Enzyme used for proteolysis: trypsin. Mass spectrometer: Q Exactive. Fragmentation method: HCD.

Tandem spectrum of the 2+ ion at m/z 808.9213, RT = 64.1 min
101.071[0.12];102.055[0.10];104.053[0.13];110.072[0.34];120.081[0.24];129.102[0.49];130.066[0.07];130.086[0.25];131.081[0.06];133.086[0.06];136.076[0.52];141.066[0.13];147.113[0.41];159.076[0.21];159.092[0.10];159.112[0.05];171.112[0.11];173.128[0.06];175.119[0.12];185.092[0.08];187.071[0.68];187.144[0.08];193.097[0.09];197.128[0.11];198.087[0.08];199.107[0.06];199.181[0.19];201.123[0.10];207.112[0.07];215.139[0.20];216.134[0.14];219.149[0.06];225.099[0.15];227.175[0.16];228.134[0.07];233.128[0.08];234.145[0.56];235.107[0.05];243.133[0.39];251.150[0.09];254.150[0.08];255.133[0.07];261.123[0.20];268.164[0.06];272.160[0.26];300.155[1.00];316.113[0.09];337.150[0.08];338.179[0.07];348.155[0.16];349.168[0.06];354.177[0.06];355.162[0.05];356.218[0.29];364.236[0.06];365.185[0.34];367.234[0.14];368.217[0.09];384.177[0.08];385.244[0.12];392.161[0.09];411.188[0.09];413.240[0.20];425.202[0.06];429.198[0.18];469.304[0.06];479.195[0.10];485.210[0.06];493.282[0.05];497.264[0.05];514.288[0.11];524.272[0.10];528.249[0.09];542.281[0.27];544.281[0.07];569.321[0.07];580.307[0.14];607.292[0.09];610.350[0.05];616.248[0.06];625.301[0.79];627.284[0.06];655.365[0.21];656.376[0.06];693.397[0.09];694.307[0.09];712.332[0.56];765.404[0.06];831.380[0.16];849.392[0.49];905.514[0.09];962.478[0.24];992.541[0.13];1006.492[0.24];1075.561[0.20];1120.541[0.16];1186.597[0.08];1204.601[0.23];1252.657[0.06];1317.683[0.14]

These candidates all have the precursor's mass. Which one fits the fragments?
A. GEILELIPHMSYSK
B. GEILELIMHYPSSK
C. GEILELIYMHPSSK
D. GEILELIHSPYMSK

Answer: D
Ion matches (b and y): 13 for A, 13 for B, 13 for C and 20 for D.

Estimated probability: 99%
Labelled peaks:
imm E	102.055
imm M	104.053
imm H	110.072
y1-H2O	129.102
y1-NH3	130.086
imm Y	136.076
y1	147.113
a2	159.076
SP internal	185.092
b2	187.071
IL-CO internal	199.181
EI-CO internal	215.139
y2-H2O	216.134
HS internal	225.099
IL internal	227.175
PY-CO internal	233.128
y2	234.145
EI internal	243.133
IH internal	251.150
PY internal	261.123
a3	272.160
b3	300.155
IHS internal	338.179
y3-NH3	348.155
EIL internal	356.218
LIH internal	364.236
y3	365.185
a4	385.244
PYM internal	392.161
b4	413.240
y7++	425.202
ILEL internal	469.304
SPYM internal	479.195
HSPY internal	485.210
a5	514.288
b5-H2O	524.272
y4	528.249
b5	542.281
y5-H2O	607.292
y5	625.301
b6	655.365
y6	712.332
y7-H2O	831.380
y7	849.392
b8	905.514
y8	962.478
b9	992.541
y9	1075.561
y10-H2O	1186.597
y10	1204.601
b11	1252.657
y11	1317.683